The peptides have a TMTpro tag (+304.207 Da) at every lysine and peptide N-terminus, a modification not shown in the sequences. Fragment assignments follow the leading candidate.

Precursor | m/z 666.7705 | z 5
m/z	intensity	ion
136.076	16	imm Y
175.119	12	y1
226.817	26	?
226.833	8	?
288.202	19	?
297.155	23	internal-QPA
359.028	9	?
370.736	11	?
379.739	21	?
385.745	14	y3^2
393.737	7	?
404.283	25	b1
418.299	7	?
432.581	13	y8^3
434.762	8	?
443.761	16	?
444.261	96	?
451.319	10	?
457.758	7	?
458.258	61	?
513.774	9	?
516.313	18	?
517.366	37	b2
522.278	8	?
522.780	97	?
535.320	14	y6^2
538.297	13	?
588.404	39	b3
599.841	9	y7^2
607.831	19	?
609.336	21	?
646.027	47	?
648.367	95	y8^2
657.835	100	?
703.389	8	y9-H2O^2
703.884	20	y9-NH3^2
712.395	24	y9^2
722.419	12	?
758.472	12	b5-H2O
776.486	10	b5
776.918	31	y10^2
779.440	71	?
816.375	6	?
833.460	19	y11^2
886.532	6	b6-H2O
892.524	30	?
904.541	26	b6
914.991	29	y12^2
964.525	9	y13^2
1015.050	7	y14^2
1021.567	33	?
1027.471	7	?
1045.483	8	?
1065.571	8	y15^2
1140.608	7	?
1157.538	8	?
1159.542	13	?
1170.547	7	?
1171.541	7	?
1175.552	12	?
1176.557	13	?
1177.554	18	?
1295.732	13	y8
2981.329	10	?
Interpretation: VIASTQPAQTTVYLEQPEAIDYKR - firm
Error: -0.1 ppm
Explained intensity: 37%
Observed mass: 3328.816 Da

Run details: The sample was digested using trypsin. The mass spectrometer used for acquisition was Orbitrap Fusion Lumos.